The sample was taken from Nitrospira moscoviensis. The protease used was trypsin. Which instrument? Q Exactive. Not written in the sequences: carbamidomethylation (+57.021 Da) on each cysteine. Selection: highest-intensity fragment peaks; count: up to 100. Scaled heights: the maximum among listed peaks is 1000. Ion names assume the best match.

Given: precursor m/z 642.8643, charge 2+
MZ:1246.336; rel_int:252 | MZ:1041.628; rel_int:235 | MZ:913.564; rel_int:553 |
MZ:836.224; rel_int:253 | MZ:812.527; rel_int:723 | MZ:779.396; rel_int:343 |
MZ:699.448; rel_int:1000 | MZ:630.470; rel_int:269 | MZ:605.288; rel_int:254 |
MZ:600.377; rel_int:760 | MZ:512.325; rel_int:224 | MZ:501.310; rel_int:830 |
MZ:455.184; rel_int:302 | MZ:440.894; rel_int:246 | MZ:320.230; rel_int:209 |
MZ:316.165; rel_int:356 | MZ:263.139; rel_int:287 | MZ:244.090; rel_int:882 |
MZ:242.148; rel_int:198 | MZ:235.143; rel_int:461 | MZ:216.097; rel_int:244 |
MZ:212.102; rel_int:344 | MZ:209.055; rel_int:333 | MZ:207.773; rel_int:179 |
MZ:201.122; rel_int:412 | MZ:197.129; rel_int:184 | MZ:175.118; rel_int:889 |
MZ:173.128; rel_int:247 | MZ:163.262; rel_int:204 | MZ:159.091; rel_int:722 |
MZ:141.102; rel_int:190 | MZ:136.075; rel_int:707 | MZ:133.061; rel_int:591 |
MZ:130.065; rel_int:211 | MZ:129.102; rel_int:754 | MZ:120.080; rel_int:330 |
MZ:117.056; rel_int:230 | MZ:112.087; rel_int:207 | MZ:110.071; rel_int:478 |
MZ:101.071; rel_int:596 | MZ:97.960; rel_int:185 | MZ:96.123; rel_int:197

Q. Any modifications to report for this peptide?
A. The answer is no.

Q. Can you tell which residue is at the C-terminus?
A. Arginine [R].

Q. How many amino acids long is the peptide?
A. It contains 12 residues.

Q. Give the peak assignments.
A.
175.118	y1
501.310	y5
600.377	y6
699.448	y7
812.527	y8
913.564	y9
1041.628	y10
244.090	b2
512.325	y10-H2O²⁺
455.184	b4-H2O
216.097	a2
101.071	imm(Q)
112.087	imm(R-NH3)

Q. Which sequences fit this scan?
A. DQQTLVVGGLVR
Posterior probability: 0.99

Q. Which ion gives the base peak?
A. m/z 699.448 is identified as y7, representing the last 7 residues (VVGGLVR), charge 1+.